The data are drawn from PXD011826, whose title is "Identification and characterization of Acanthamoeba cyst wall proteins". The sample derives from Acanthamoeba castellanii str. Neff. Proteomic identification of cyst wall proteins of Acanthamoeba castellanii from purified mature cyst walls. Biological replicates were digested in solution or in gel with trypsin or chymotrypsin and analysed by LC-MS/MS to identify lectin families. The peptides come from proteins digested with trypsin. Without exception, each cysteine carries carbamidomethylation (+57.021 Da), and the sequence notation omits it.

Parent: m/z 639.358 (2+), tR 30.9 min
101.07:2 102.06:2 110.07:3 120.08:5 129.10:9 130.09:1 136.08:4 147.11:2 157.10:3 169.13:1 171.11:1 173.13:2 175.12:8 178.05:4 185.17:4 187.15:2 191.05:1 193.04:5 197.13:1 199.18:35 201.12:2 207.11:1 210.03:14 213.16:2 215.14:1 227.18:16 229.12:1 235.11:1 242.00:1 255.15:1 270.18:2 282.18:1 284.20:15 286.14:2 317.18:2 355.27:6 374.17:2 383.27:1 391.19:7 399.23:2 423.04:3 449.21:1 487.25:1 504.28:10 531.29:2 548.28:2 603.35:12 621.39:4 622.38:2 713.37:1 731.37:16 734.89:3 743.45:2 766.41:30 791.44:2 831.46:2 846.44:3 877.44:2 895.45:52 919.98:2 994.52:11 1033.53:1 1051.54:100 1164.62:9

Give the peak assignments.
Imm-E = 102.06; internal GV-CO = 129.10; Imm-Y = 136.08; internal GV = 157.10; internal LG = 171.11; internal IS-CO = 173.13; y1 = 175.12; internal VI-CO = 185.17; a2 = 199.18; internal IS = 201.12; internal VI = 213.16; b2 = 227.18; internal VE = 229.12; internal LGV = 270.18; b3 = 284.20; internal GVE = 286.14; a4 = 355.27; y3-NH3 = 374.17; b4 = 383.27; y3 = 391.19; internal LGVE = 399.23; internal GVEY = 449.21; y4-NH3 = 487.25; y4 = 504.28; y5 = 603.35; y6 = 766.41; y7-H2O = 877.44; y7 = 895.45; y8 = 994.52; y9-H2O = 1033.53; y9 = 1051.54; y10 = 1164.62

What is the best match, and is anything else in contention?
1. LLGVEYVISER (prob. 0.99)

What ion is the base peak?
m/z 1051.54 is y9: the last 9 residues (GVEYVISER), charge 1+.

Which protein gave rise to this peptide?
DUF1264 domain protein (ACA1_183630, L8H857), residues 94 to 104.